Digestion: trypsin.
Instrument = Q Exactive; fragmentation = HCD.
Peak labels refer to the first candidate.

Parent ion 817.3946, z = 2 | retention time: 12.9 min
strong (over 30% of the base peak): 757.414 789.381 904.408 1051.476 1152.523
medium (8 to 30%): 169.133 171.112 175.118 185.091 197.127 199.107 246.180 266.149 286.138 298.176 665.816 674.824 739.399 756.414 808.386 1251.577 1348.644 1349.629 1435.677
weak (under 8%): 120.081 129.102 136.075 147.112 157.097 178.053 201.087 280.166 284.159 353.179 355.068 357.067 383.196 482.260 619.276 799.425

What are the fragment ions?
175.118 (y1 +R), 619.276 (y6), 789.381 (y8 +GI), 904.408 (y9 +N[+0.9840]), 1051.476 (y10 +F), 1152.523 (y11 +T), 1348.644 (y13 +PV), 674.824 (y13^2+), 1435.677 (y14 +S), 199.107 (b2 +TP), 286.138 (b3 +S), 482.260 (b5 +PV), 665.816 (y13-18^2+), 171.112 (a2), 808.386 (prec-18^2+), 157.097 (int(PS-28)), 169.133 (int(PV-28)), 185.091 (int(PS)), 197.127 (int(PV)), 266.149 (int(SPV-18)), 280.166 (int(PVT-18)), 284.159 (int(SPV)), 298.176 (int(PVT)), 120.081 (immonium F)

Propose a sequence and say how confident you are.
TPSPVTFN[+0.9840]GINSAGDR
P(correct): 99%

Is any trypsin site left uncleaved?
No site was missed.